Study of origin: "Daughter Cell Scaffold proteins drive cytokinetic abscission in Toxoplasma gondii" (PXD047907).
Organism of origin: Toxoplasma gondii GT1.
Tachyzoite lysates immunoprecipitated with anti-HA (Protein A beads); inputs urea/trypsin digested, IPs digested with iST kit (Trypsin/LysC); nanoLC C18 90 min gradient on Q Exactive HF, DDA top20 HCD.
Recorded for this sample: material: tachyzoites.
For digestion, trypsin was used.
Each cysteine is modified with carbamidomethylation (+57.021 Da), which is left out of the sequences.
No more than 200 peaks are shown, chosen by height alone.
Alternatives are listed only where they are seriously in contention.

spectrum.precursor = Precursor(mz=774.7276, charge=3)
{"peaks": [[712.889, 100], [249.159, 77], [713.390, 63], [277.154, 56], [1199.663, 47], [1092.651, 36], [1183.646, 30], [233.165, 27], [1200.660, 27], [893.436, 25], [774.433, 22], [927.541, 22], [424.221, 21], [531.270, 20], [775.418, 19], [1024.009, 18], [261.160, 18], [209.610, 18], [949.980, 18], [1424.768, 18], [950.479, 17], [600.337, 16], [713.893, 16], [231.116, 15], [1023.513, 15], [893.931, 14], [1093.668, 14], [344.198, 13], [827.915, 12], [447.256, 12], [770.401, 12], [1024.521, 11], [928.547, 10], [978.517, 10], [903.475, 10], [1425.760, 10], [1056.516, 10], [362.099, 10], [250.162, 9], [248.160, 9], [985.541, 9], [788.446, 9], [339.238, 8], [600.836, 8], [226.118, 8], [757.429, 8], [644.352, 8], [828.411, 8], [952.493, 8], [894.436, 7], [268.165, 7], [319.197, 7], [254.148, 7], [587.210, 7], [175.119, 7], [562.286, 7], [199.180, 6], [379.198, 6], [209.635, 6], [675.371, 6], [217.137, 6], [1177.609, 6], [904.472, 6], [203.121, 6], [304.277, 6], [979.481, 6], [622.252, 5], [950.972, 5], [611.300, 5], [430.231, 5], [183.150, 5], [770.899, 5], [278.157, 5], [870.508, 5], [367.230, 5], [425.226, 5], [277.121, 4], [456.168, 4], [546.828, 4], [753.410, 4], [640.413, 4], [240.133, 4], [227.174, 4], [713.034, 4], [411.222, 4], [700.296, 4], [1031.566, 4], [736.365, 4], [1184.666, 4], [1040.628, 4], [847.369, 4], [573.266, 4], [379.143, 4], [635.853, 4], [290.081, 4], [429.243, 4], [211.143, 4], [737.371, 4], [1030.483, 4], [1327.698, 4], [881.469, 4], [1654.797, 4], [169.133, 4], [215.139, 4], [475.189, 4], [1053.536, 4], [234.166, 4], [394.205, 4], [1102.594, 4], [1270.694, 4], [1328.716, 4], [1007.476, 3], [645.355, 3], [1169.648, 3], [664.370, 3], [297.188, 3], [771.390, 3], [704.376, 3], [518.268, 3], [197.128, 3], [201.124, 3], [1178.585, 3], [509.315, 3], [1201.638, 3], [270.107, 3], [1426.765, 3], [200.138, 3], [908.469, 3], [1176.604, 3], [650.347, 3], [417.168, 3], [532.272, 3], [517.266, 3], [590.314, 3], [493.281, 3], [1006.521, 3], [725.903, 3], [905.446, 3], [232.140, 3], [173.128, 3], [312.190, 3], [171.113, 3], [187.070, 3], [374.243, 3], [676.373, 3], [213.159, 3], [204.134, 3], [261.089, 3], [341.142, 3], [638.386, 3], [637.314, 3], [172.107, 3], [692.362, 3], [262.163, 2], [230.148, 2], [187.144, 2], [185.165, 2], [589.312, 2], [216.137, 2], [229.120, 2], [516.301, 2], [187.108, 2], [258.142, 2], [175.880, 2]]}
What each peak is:
199.18  int LL-CO
200.14  int AK
201.12  int DL-CO
226.12  int PGA
227.17  int LL
229.12  int DL
230.15  y2-H2O
233.17  int LF-CO
234.17  int LF-CO+i
240.13  int APA
248.16  y2
249.16  a2
250.16  a2+i
261.16  int LF
262.16  int LF+i
270.11  int DPG
277.15  b2
278.16  b2+i
319.20  y3
341.14  int DPGA
362.10  int MDD
374.24  int LFL
394.21  int PGAPA
424.22  b3
425.23  b3+i
429.24  y4-H2O
430.23  y4-NH3
447.26  y4
562.29  y5
600.34  y11(2+)
600.84  y11(2+)+i
635.85  y12(2+)
638.39  int PAKDLL
664.37  y13(2+)
675.37  y6
676.37  y6+i
704.38  y14-NH3(2+)
712.89  y14(2+)
713.39  y14(2+)+i
713.89  y14(2+)+2i
770.40  y15(2+)
770.90  y15(2+)+i
788.45  y7
827.92  y16(2+)
828.41  y16(2+)+i
893.44  y17(2+)
893.93  y17(2+)+i
894.44  y17(2+)+2i
903.48  y8
904.47  y8+i
949.98  y18(2+)
950.48  y18(2+)+i
1023.51  y19(2+)
1024.01  y19(2+)+i
1031.57  y9
1102.59  y10
1199.66  y11
1200.66  y11+i
1270.69  y12
1424.77  y14
1425.76  y14+i
1426.77  y14+2i
Proposed peptide: YLFLMDDPGAPAKDLLDQATK
Conf.: 0.99
Competing matches: none
Mods: none
Chemical formula: C105H164N24O33S
Monoisotopic mass: 2321.1613 Da
Intensity explained: 58%
Bond coverage: 18 of 20
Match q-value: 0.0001
Residues the ladder does not order: Y1-L2, T20-K21